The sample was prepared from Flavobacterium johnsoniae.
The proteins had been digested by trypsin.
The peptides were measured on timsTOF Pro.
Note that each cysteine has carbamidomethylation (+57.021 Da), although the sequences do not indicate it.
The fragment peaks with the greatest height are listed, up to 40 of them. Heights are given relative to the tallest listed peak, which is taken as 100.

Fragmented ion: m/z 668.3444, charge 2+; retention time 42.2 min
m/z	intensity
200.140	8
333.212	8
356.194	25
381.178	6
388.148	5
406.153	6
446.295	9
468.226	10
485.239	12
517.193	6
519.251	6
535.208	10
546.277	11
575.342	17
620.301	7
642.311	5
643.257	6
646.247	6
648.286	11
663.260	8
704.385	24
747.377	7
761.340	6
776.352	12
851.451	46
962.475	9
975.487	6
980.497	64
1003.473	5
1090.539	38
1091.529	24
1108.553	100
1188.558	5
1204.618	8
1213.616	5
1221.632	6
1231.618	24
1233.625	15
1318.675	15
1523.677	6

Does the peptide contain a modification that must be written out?
No modification to report.

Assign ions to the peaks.
y3 +VSK (333.21) | y4 +L (446.30) | y5 +E (575.34) | y6 +E (704.39) | y7 +F (851.45) | y8 +E (980.50) | y9 +Q (1108.55) | y10 +L (1221.63) | b3 +NLQ (356.19) | b4 +E (485.24) | b6 +FE (761.34) | b8 +EL (1003.47) | y8-H2O (962.48) | y9-H2O (1090.54) | y9-NH3 (1091.53) | y9-NH3(2+) (546.28) | y10-NH3 (1204.62) | a2 (200.14)

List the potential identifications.
NLQEFEELVSK (99%)

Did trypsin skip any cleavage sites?
None present.